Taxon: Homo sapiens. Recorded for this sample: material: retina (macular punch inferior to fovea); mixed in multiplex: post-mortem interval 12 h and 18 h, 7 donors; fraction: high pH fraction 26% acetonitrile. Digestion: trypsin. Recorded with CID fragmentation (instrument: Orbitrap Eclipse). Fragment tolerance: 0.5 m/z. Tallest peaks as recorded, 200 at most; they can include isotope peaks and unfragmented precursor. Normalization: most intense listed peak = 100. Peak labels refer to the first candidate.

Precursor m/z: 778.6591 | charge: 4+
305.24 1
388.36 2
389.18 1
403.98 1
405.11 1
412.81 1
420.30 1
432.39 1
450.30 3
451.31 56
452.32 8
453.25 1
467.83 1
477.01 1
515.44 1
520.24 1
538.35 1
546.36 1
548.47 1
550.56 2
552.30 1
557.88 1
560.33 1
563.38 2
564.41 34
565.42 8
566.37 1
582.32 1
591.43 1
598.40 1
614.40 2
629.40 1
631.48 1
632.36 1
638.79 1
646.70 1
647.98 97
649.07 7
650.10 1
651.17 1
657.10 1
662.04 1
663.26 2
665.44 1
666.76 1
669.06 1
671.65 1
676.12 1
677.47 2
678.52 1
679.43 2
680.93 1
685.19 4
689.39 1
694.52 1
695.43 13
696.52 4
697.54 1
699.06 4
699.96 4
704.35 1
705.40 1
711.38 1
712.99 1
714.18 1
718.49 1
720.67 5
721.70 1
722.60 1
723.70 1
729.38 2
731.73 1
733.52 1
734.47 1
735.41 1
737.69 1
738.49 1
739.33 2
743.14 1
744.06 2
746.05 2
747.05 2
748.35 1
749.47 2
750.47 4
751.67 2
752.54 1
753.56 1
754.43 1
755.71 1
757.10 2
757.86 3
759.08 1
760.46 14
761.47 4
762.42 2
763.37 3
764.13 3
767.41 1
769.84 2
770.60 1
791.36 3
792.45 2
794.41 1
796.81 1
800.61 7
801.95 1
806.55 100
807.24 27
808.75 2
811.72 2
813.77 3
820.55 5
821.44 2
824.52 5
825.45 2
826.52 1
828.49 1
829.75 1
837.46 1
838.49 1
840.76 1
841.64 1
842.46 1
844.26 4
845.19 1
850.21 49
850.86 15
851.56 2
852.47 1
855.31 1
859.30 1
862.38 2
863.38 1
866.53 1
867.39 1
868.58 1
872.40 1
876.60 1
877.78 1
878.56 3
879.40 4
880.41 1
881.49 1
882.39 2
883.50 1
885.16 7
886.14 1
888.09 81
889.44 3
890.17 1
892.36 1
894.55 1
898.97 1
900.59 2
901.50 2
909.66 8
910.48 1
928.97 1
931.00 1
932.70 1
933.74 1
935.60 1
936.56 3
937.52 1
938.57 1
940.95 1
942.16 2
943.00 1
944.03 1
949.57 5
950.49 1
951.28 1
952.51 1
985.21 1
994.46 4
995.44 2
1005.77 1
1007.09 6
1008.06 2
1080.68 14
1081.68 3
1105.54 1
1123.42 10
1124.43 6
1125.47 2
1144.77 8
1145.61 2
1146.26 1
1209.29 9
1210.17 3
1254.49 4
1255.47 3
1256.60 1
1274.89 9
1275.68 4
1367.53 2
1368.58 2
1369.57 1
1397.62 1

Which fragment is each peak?
y1 451.31; y2 564.41; y3 695.43; y4 824.52; y12++ 909.66; b3 663.26; b5 791.36; b6 862.38; b7++ 647.98; b9++ 769.84; b10++ 820.55; b11++ 885.16; b12++ 949.57; b13++ 1007.09; b14++ 1080.68; b15++ 1144.77; b16++ 1209.29; b17++ 1274.89; y4-H2O or b16+++ 806.55; y1 13C 452.32; y2 13C 565.42; y4 13C 825.45; b6 13C 863.38

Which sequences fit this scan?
{"[+304.2071]-DDQGAAK[+304.2071]PFTEEDFQEMIK[+304.2071]": 0.99}

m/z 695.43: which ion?
Assignment for m/z 695.43: y3, i.e. the last 3 residues (MIK), charge 1+.

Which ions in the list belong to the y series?
y1, y2, y3, y4 and y12.

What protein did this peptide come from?
MAGUK p55 subfamily member 7 (MPP7, Q5T2T1), residues 508 to 526.

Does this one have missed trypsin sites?
It has none.